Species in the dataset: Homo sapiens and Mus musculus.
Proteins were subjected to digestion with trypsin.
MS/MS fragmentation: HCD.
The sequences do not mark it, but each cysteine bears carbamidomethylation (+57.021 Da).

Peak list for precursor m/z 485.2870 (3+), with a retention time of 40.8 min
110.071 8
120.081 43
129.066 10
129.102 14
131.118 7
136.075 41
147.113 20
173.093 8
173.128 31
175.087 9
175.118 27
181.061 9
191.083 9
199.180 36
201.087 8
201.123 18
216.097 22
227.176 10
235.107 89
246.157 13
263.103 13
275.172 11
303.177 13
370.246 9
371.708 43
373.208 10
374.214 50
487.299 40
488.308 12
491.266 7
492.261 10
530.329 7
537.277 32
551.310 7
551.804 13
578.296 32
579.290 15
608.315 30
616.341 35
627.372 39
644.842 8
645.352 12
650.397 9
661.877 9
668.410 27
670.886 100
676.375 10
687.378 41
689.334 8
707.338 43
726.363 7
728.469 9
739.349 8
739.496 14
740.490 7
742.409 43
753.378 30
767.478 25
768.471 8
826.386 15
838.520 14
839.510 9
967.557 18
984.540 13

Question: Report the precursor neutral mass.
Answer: 1452.839 Da, calculated as (m/z − 1.00728) × 3.

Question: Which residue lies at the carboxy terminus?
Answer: R, that is, arginine.

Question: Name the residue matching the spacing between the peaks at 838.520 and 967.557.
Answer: That is a gap of 129.037, so it matches glutamate (E) (residue mass 129.043).

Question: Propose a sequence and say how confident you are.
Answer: LSLRPTVAELQAR
Est. probability: 0.99

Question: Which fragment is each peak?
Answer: 173.128 = a2; 175.118 = y1; 201.123 = b2; 246.157 = y2; 374.214 = y3; 487.299 = y4; 616.341 = y5; 627.372 = y11^2; 650.397 = b6-H2O; 661.877 = y12-H2O^2; 668.410 = b6; 670.886 = y12^2; 687.378 = y6; 767.478 = b7; 838.520 = b8; 967.557 = b9; 984.540 = y9

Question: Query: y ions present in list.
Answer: y1, y2, y3, y4, y5, y6, y9, y11 and y12.

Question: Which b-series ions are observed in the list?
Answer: b2, b6, b7, b8 and b9.

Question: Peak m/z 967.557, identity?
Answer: That peak, m/z 967.557, is b9: the first 9 residues (LSLRPTVAE), charge 1+.